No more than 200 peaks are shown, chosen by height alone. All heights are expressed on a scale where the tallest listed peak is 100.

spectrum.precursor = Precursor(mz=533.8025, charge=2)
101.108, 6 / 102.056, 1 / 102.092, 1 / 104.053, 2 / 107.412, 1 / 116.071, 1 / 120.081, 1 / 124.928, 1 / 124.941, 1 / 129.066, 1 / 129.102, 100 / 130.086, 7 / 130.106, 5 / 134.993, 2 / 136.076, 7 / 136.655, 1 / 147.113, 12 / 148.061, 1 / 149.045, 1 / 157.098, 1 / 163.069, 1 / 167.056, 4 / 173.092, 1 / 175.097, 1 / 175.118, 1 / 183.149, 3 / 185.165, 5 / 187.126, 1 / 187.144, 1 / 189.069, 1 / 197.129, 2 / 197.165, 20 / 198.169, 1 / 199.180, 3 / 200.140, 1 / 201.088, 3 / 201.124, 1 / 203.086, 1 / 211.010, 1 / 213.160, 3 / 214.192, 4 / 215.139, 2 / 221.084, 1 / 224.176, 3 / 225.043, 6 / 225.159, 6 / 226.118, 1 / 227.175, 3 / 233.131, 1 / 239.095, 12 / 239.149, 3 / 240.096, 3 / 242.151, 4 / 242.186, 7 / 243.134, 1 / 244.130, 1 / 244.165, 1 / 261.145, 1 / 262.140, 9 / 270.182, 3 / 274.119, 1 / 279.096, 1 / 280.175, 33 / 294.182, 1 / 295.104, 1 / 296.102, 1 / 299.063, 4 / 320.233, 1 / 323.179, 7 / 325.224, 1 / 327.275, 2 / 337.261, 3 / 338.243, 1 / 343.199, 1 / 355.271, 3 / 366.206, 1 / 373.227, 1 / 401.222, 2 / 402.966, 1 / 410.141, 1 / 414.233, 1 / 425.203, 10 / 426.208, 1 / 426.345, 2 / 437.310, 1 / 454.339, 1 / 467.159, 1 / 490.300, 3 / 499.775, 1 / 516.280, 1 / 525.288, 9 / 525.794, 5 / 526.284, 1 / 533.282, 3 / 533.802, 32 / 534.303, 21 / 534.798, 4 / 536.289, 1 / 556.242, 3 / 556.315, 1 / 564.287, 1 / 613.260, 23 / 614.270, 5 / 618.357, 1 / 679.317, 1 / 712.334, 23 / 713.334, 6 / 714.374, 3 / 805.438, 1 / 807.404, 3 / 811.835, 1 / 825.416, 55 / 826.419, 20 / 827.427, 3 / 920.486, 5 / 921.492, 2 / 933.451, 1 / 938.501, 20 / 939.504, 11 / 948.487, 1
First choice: KILVGMYDK
Assignment confidence: 99%
Lower-ranked matches: nothing close
Mods: none
Formula: C49H83N11O13S
Precursor mass error: +1.1 ppm
Matched intensity: 72%
From protein: Breast cancer anti-estrogen resistance protein 1 (BCAR1, P56945)
Protein positions: 61-69
Taxon: Homo sapiens
Measured neutral mass: 1065.590 Da
What each peak is: a1 101.108; imm. M 104.053; y1-H2O 129.102; y1-NH3 130.086; y1-H2O 13C 130.106; imm. Y 136.076; y1 147.113; internal VG 157.098; internal LV-CO 185.165; internal GM 189.069; internal IL-CO 199.180; internal LV 213.160; a2 214.192; b2-H2O 224.176; b2-NH3 225.159; internal IL 227.175; b2 242.186; y2-H2O 244.130; y2 262.140; internal LVG 270.182; internal YD 279.096; a3 327.275; b3-H2O 337.261; b3-NH3 338.243; b3 355.271; internal LVGM 401.222; internal MYD 410.141; y3 425.203; y3 13C 426.208; a4 426.345; b4-NH3 437.310; b4 454.339; internal GMYD 467.159; precursor-NH3(2+) 525.288; precursor-NH3(2+) 13C 525.794; precursor(2+) 533.802; precursor(2+) 13C 534.303; y4 556.242; y5 613.260; y6 712.334; y6 13C 713.334; y7-H2O 807.404; y7 825.416; y7 13C 826.419; y7 13C2 827.427; b8 920.486; b8 13C 921.492; y8 938.501; y8 13C 939.504

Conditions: Organism(s): Homo sapiens. Note that fragmentation was by HCD.